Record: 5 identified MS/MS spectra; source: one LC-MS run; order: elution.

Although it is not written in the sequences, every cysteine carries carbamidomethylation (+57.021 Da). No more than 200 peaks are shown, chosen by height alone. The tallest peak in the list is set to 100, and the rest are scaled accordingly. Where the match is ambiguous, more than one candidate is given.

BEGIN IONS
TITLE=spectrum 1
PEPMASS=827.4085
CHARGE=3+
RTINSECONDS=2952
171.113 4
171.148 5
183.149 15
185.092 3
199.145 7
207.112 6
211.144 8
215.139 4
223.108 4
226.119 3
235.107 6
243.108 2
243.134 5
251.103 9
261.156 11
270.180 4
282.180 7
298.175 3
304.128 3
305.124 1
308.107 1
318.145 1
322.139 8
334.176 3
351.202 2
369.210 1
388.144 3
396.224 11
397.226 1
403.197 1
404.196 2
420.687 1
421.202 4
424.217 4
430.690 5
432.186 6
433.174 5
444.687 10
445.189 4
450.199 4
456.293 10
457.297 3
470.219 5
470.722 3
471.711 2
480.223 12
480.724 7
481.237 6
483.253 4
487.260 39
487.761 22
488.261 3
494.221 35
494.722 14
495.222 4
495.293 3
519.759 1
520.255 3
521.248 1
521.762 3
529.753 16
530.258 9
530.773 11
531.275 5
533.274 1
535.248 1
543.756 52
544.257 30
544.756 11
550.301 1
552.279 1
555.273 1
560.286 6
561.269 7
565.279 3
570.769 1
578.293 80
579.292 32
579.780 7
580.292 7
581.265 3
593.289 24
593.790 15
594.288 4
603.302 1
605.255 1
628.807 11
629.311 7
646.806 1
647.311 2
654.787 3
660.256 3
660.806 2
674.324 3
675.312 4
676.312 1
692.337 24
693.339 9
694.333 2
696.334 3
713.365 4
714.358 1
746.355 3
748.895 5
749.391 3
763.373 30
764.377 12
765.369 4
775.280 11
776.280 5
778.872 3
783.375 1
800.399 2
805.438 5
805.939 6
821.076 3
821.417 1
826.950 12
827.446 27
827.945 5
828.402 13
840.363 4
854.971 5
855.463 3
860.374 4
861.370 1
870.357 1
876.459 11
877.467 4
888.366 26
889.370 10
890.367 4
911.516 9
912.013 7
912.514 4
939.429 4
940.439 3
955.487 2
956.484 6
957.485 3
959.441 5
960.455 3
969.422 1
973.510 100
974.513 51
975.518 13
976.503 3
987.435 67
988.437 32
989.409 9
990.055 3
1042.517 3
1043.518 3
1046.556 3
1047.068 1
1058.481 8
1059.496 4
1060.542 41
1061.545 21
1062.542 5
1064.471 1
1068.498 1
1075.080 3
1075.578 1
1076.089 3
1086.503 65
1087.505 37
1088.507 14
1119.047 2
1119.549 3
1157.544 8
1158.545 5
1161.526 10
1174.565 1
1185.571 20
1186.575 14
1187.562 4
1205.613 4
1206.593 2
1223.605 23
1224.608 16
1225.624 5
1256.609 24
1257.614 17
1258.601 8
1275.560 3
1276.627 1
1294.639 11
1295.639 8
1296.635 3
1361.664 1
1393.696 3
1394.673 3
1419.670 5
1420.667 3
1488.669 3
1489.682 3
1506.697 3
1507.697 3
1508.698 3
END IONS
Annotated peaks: y2 +NK = 261.156, y3 +Y = 424.217, y4 +G = 481.237, y5 +P = 578.293, y6 +N = 692.337, y7 +A = 763.373, y8 +I = 876.459, y9 +P = 973.510, y9++ = 487.260, y10 +S = 1060.542, y10++ = 530.773, y11 +Y = 1223.605, y12 +A = 1294.639, b2 +FC = 308.107, b5 +QSH = 660.256, b6 +D = 775.280, b6++ = 388.144, b7 +I = 888.366, b7++ = 444.687, b8 +V = 987.435, b8++ = 494.221, b9 +V = 1086.503, b9++ = 543.756, b10 +V = 1185.571, b10++ = 593.289, b11 +A = 1256.609, b11++ = 628.807, b12 +Y = 1419.670, b13 +S = 1506.697, y5-NH3 = 561.269, y6-NH3 = 675.312, y9-NH3 = 956.484, y10-NH3 = 1043.518, y11-H2O++ = 603.302, y12-H2O = 1276.627, b7-H2O = 870.357, b8-H2O = 969.422, b9-H2O = 1068.498, a7 = 860.374, a8 = 959.441, precursor-H2O+++ = 821.076, VA internal = 171.113, VV-CO internal = 171.148, PI-CO internal = 183.149, SP internal = 185.092, VV internal = 199.145, AY-CO internal = 207.112, PI internal = 211.144, YS-CO internal = 223.108, AY internal = 235.107, YS internal = 251.103, VVA internal = 270.180, PIA internal = 282.180, SPI internal = 298.175, AYS-H2O internal = 304.128, PGY internal = 318.145, AYS internal = 322.139, VAY internal = 334.176, SPIA internal = 369.210, PIAN internal = 396.224, NPGY internal = 432.186, PIANPG internal = 550.301, PIAN internal isotope = 397.226, b7++ isotope = 445.189, y9++ isotope = 487.761, y9++ 2nd isotope = 488.261, b8++ isotope = 494.722, b8++ 2nd isotope = 495.222, y10++ isotope = 531.275, b9++ isotope = 544.257, b9++ 2nd isotope = 544.756, y5 isotope = 579.292, y5 2nd isotope = 580.292, b10++ isotope = 593.790, b10++ 2nd isotope = 594.288, b11++ isotope = 629.311, y6-NH3 isotope = 676.312, y6 isotope = 693.339, y7 isotope = 764.377, b6 isotope = 776.280, precursor-H2O+++ isotope = 821.417, a7 isotope = 861.370, y8 isotope = 877.467, b7 isotope = 889.370, b7 2nd isotope = 890.367, y9-NH3 isotope = 957.485, y9 isotope = 974.513, y9 2nd isotope = 975.518, b8 isotope = 988.437, y10 isotope = 1061.545, y10 2nd isotope = 1062.542, b9 isotope = 1087.505, b9 2nd isotope = 1088.507, b10 isotope = 1186.575, y11 isotope = 1224.608, b11 isotope = 1257.614, y12 isotope = 1295.639, y12 2nd isotope = 1296.635, b12 isotope = 1420.667, b13 isotope = 1507.697, b13 2nd isotope = 1508.698
First choice: FCQSHDIVVVAYSPIANPGYNK picked at isotope +1 (confidence 0.99)
Protein match: NADP-dependent oxidoreductase domain-containing protein (PSYICH_LOCUS2771, A0A9P0CIH6) | Neutral mass: 2479.204 Da (M+1 peak)

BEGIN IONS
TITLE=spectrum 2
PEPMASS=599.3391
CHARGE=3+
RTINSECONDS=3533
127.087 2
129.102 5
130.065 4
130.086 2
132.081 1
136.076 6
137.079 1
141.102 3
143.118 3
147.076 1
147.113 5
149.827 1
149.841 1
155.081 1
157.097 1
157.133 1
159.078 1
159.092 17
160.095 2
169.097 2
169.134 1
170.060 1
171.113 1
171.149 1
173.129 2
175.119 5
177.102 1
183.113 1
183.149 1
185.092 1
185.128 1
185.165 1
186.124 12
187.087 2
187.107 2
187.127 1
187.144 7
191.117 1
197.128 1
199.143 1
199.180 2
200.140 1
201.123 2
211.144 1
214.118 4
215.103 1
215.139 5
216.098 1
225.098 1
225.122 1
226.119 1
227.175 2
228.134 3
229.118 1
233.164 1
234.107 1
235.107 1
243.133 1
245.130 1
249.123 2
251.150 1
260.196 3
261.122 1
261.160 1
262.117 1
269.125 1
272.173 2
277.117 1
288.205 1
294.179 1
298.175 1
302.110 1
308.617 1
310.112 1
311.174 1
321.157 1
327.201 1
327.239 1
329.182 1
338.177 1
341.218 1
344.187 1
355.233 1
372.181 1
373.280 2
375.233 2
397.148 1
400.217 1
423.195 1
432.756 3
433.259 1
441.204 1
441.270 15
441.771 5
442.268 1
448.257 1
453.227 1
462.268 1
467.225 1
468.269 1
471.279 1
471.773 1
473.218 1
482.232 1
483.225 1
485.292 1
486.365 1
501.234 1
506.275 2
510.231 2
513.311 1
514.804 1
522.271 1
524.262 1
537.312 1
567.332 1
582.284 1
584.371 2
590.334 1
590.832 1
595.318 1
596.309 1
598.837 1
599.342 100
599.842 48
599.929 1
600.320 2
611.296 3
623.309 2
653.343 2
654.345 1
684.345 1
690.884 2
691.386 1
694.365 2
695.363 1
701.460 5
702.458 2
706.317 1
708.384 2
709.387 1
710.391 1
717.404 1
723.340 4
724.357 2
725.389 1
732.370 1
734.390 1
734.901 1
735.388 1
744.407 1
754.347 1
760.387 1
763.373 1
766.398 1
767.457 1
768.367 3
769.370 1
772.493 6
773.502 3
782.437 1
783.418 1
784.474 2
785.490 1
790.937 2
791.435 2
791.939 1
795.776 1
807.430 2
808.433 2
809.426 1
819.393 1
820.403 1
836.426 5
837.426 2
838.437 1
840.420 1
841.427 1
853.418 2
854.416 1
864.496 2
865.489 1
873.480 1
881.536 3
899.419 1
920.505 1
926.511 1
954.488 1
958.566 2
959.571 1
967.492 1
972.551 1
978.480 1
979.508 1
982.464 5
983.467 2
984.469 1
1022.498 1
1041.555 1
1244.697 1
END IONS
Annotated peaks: y1 +K = 147.113, y2 +L = 260.196, y3 +L = 373.280, y3++ = 187.144, y4 +I = 486.365, y6 +TN = 701.460, y7 +A = 772.493, y8 +W = 958.566, y12++ = 690.884, y14++ +LS = 790.937, b2 +NV = 214.118, b3 +L = 327.201, b7 = 723.340, b8 +I = 836.426, b9 +W = 1022.498, y1-H2O = 129.102, y1-NH3 = 130.086, y8-NH3++ = 471.279, y13-H2O++ = 725.389, y14-NH3++ = 782.437, b7-NH3 = 706.317, b8-NH3 = 819.393, a2 = 186.124, a8 = 808.433, HGD internal = 310.112, TNI-H2O internal = 311.174, TNI internal = 329.182, NIL internal = 341.218, SHGD internal = 397.148, ATNI internal = 400.217, HGDI internal = 423.195, TNIL internal = 442.268, imm. W = 159.092, imm. W isotope = 160.095, a2 isotope = 187.127, y12++ isotope = 691.386, y6 isotope = 702.458, y7 isotope = 773.502, y14++ isotope = 791.435, y14++ 2nd isotope = 791.939, b8-NH3 isotope = 820.403, b8 isotope = 837.426, b8 2nd isotope = 838.437, y8 isotope = 959.571
First choice: NVLSHGDIWATNILLK picked at isotope +2 (confidence 0.99)
Protein match: CHK kinase-like domain-containing protein (PSYICH_LOCUS1649, A0A9P0CIK5) | Neutral mass: 1794.995 Da (M+2 peak)

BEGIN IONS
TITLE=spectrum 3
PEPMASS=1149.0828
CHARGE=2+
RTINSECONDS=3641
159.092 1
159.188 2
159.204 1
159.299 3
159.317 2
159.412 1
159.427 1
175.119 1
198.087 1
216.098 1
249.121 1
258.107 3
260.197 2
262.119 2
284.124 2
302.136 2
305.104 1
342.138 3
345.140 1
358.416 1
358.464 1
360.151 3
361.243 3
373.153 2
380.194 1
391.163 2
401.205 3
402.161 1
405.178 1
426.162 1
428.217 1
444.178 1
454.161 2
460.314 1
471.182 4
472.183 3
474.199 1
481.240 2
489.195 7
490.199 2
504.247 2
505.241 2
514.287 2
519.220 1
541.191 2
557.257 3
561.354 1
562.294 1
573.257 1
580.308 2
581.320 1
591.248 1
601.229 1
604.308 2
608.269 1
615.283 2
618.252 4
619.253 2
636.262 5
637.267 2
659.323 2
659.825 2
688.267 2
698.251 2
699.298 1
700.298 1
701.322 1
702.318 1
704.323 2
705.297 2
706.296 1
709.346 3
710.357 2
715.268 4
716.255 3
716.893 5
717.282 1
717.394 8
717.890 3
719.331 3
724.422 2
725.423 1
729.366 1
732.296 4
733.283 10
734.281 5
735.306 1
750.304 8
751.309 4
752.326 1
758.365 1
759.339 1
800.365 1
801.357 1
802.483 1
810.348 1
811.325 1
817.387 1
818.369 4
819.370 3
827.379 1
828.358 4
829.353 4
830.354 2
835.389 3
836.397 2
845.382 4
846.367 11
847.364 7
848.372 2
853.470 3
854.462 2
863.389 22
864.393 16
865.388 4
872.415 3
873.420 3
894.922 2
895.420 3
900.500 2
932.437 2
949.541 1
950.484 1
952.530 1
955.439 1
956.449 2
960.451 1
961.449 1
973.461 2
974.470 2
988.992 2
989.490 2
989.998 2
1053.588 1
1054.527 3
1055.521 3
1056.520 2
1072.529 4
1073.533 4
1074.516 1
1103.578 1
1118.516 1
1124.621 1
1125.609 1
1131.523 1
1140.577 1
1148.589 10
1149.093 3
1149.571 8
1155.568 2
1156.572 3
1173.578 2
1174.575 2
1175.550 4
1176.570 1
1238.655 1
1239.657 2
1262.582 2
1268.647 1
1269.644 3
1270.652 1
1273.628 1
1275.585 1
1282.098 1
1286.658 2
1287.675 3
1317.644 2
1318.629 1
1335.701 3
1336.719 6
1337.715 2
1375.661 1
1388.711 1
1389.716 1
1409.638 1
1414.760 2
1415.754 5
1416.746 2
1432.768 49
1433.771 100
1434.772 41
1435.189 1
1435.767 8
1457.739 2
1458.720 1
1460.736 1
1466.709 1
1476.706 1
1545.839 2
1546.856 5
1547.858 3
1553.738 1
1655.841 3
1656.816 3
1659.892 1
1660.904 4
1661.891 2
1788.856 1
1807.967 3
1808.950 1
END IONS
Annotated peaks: y2 +LK = 260.197, y3 +T = 361.243, y4 +V = 460.314, y5 +T = 561.354, y6 +Y = 724.422, y7 +E = 853.470, y8 +V = 952.530, y9 +T = 1053.588, y10 +A = 1124.621, y11 +N = 1238.655, y12 +P = 1335.701, y13 +P = 1432.768, y13++ = 716.893, y14 +I = 1545.839, y15 +N = 1659.892, b4 = 360.151, b5 +E = 489.195, b6 +F = 636.262, b7 +N = 750.304, b8 +I = 863.389, b9 +P = 960.451, y13-H2O = 1414.760, y13-NH3 = 1415.754, b4-H2O = 342.138, b5-H2O = 471.182, b6-H2O = 618.252, b7-H2O = 732.296, b7-NH3 = 733.283, b8-H2O = 845.382, b8-NH3 = 846.367, b15-H2O = 1553.738, a6 = 608.269, a8 = 835.389, SQE internal = 345.140, EFN-H2O internal = 373.153, PPNA internal = 380.194, EFN internal = 391.163, ATVE internal = 401.205, GSQE internal = 402.161, QEF internal = 405.178, PPNAT internal = 481.240, EFNI internal = 504.247, QEFN internal = 519.220, PPNATV internal = 580.308, b5 isotope = 490.199, b6-H2O isotope = 619.253, b6 isotope = 637.267, y13++ isotope = 717.394, y13++ 2nd isotope = 717.890, y6 isotope = 725.423, b7-NH3 isotope = 734.281, b7 isotope = 751.309, a8 isotope = 836.397, b8-NH3 isotope = 847.364, b8-NH3 2nd isotope = 848.372, b8 isotope = 864.393, b8 2nd isotope = 865.388, b9 isotope = 961.449, y11 isotope = 1239.657, y13-NH3 isotope = 1416.746, y13 isotope = 1433.771, y13 2nd isotope = 1434.772, y13 3rd isotope = 1435.767, y15 isotope = 1660.904
First choice: SGSQEFNIPPNATVEYTVTLK picked at isotope +2 (confidence 0.99)
Protein match: peptidylprolyl isomerase (PSYICH_LOCUS13431, A0A9P0D420) | Neutral mass: 2296.151 Da (M+2 peak)

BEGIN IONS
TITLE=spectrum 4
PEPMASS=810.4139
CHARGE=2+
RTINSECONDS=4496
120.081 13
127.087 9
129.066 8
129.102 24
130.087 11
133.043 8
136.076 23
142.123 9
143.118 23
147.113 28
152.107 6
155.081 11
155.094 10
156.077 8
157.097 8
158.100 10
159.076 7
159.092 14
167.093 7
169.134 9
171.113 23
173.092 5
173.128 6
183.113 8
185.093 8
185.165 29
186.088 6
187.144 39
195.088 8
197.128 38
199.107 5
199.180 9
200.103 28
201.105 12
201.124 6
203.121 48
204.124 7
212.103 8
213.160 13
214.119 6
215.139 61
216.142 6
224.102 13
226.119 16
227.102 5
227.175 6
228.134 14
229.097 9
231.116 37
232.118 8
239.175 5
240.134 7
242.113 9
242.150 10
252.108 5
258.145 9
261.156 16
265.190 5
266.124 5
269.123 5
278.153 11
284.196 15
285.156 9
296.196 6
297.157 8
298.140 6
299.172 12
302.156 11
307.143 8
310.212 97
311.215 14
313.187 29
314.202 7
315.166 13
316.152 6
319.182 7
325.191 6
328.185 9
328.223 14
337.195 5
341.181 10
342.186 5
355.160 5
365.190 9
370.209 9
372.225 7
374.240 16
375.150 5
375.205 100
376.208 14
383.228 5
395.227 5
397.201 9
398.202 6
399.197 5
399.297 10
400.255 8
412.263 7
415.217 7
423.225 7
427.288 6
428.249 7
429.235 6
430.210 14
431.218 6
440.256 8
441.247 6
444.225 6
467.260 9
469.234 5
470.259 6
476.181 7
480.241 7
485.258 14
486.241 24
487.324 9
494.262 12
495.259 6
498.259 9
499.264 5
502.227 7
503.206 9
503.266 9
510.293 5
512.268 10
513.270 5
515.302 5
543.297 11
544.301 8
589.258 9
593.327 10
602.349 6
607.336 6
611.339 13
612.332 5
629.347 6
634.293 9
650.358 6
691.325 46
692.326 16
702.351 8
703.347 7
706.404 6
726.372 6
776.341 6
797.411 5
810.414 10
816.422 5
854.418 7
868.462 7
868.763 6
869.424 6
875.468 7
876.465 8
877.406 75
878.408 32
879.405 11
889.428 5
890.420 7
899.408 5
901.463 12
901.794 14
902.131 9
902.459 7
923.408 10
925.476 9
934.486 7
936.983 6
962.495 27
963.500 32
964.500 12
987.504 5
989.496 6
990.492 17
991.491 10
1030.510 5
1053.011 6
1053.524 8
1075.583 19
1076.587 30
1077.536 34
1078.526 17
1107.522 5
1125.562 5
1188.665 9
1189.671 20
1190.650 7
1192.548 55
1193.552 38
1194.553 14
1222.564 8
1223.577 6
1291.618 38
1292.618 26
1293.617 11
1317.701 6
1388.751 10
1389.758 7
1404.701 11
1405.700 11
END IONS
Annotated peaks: y1 +K = 147.113, y2 +M = 278.153, y3 +P = 375.205, y4 +Q = 503.266, y6 +GM = 691.325, y7 +W = 877.406, y8 +I = 990.492, y10 +DS = 1192.548, y11 +V = 1291.618, y12 +I = 1404.701, b2 +LT = 215.139, b3 +I = 328.223, b4 +V = 427.288, b6 +DS = 629.347, y1-H2O = 129.102, y1-NH3 = 130.087, y4-H2O = 485.258, y4-NH3 = 486.241, b2-H2O = 197.128, b3-H2O = 310.212, b6-H2O = 611.339, a2 = 187.144, a4 = 399.297, SI-CO internal = 173.128, SI-H2O internal = 183.113, IV-CO internal = 185.165, SI internal = 201.124, IV internal = 213.160, QP internal = 226.119, DSI-H2O internal = 298.140, DSI internal = 316.152, IVD internal = 328.185, WGM internal = 375.150, IVDS internal = 415.217, TIVD internal = 429.235, SIWG internal = 444.225, DSIW internal = 502.227, WGMQ internal = 503.206, imm. W = 159.092, b2 isotope = 216.142, b3-H2O isotope = 311.215, y3 isotope = 376.208, y6 isotope = 692.326, y7 isotope = 878.408, y7 2nd isotope = 879.405, y8 isotope = 991.491, y10 isotope = 1193.552, y10 2nd isotope = 1194.553, y11 isotope = 1292.618, y11 2nd isotope = 1293.617, y12 isotope = 1405.700
First choice: LTIVDSIWGMQPMK picked at isotope +1 (confidence 0.90)
Protein match: Asparagine synthetase [glutamine-hydrolyzing] (PSYICH_LOCUS772, A0A9P0CJG6) | Neutral mass: 1618.813 Da (M+1 peak)

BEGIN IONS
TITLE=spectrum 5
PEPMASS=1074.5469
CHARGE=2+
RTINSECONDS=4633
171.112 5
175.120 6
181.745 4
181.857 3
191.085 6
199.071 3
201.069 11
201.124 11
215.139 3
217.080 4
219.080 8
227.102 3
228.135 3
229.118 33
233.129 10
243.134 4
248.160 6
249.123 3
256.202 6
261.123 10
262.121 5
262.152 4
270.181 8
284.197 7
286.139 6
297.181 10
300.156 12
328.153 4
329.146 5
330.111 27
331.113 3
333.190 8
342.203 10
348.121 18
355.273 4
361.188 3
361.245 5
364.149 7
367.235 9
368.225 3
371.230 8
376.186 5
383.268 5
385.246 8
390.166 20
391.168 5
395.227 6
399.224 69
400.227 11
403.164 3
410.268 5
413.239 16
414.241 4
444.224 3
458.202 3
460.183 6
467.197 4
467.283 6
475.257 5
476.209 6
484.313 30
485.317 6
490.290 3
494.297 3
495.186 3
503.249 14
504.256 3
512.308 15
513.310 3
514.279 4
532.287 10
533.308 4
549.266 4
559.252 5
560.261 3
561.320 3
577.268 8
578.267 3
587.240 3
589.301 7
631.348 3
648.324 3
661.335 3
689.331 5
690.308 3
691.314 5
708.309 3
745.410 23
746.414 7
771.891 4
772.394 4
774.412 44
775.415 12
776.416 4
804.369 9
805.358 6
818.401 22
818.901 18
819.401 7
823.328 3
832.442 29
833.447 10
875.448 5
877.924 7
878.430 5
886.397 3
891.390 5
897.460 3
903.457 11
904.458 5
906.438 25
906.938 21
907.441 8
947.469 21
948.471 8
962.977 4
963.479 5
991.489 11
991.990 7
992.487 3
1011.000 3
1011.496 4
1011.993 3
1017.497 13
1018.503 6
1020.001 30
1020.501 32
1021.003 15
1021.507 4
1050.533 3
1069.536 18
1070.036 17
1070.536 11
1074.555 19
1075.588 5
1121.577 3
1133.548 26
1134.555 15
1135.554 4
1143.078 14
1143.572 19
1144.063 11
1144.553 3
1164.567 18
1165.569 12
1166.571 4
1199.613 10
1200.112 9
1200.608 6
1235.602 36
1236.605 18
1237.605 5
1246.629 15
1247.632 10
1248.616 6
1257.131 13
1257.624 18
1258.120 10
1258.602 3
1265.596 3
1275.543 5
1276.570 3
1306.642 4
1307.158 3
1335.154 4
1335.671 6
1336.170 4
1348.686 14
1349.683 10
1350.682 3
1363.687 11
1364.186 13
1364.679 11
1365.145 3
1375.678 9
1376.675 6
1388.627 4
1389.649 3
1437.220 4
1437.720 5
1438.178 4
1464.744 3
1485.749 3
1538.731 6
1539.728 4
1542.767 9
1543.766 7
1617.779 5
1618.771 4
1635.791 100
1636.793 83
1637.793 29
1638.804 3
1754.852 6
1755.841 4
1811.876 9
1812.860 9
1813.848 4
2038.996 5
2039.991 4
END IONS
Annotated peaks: y2 +TK = 248.160, y3 +I = 361.245, y4 +E = 490.290, y5 +A = 561.320, y7 +PS = 745.410, y8 +S = 832.442, y9 +D = 947.469, y10 +W = 1133.548, y11 +L = 1246.629, y12 +E = 1375.678, y13 +Y = 1538.731, y14 +P = 1635.791, y14++ = 818.401, y16++ +GI = 903.457, b2 +VE = 229.118, b3 +L = 342.203, b4 +G = 399.224, b5 +I = 512.308, y14-H2O = 1617.779, b5-H2O = 494.297, a2 = 201.124, a4 = 371.230, a5 = 484.313, LGI internal = 284.197, ELG internal = 300.156, PYE internal = 390.166, ELGI internal = 413.239, IPYE internal = 503.249, PYELW internal = 689.331, PYE internal isotope = 391.168, b4 isotope = 400.227, ELGI internal isotope = 414.241, a5 isotope = 485.317, IPYE internal isotope = 504.256, b5 isotope = 513.310, y7 isotope = 746.414, y14++ isotope = 818.901, y14++ 2nd isotope = 819.401, y8 isotope = 833.447, y9 isotope = 948.471, y10 isotope = 1134.555, y10 2nd isotope = 1135.554, y11 isotope = 1247.632, y12 isotope = 1376.675, y13 isotope = 1539.728, y14-H2O isotope = 1618.771, y14 isotope = 1636.793, y14 2nd isotope = 1637.793, y14 3rd isotope = 1638.804
First choice: VELGIPYELWDSPSAEITK picked at isotope +1 (confidence 0.99)
Protein match: DUF3456 domain-containing protein (PSYICH_LOCUS766, A0A9P0CEB2) | Neutral mass: 2147.079 Da (M+1 peak)

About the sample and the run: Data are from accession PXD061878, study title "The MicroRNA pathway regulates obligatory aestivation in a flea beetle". Sample origin: Psylliodes chrysocephalus. Conditions of this sample: material: whole body, adult females (pool of 4). The digest was prepared with trypsin. MS2 spectra: HCD, acquired on Q Exactive.